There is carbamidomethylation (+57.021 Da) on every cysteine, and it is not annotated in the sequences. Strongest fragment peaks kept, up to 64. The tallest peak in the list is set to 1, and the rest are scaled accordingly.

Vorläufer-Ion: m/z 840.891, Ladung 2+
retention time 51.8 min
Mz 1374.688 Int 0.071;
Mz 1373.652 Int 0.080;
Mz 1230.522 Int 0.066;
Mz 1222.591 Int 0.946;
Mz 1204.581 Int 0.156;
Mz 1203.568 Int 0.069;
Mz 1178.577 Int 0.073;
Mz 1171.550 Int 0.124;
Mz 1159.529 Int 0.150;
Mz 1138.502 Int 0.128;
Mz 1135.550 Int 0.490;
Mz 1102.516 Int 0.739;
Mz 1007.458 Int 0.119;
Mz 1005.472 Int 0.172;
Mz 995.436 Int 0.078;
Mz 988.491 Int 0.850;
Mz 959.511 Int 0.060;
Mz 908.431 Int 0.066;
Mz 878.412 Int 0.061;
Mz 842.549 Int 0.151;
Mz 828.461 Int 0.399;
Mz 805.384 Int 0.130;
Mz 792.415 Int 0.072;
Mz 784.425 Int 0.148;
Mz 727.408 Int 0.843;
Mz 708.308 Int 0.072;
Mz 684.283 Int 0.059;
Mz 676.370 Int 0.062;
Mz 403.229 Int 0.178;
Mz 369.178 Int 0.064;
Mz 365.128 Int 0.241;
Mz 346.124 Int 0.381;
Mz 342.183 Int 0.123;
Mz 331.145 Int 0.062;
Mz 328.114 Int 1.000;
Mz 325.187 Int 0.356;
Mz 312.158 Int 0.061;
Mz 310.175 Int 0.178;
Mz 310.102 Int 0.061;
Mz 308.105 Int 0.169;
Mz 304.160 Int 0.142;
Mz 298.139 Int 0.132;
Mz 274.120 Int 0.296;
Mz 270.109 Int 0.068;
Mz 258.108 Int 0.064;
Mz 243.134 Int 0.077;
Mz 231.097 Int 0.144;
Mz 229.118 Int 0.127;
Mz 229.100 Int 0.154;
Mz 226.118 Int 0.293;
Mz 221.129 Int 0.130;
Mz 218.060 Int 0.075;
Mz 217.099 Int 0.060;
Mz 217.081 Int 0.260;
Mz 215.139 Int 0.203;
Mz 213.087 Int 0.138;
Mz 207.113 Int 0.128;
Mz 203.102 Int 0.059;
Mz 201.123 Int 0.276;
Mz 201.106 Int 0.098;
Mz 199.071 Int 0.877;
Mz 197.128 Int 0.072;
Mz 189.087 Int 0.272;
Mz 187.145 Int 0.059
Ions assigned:
  304.160 y2 +ER
  403.229 y3 +V
  727.408 y6 +PQV
  828.461 y7 +T
  988.491 y8 +C
  1135.550 y9 +F
  1222.591 y10 +S
  217.081 b2 +DT
  346.124 b3 +E
  1204.581 y10-H2O
  199.071 b2-H2O
  328.114 b3-H2O
  189.087 a2
  201.123 int LS
  203.102 int TE-CO
  213.087 int TE-H2O
  215.139 int EL-CO
  226.118 int PQ
  229.118 int VE
  231.097 int TE
  243.134 int EL
  325.187 int PQV
Peptide call: DTELSFCTPQVVER
P(correct): 0.90
PTMs: only the fixed ones
Matched intensity: 63%
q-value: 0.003
Protein: Heat shock protein (LMXM_32_2390, E9B478)
Protein's organism: Leishmania mexicana
Measured neutral mass: 1679.767 Da
Residues the ladder does not order: D1-T2, P9-V11, E13-R14
Likely also present: FCGLTPAEEQEIMR (2+, m/z 840.89): b2 308.105, b3 365.128, y6 805.384, y9 1102.516, y10 1203.568

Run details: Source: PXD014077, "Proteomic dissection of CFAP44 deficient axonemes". Biological source: Leishmania mexicana MHOM/GT/2001/U1103. Sample details: strain: MHOM/GT/2001/U1103 Cas9 T7; material: flagellar skeletons (axonemes) of promastigotes; genotype: parental (Cas9 T7); extract: detergent- and salt-insoluble flagellar skeleton fraction. Proteolysis: trypsin. Data were collected with HCD fragmentation on Q Exactive.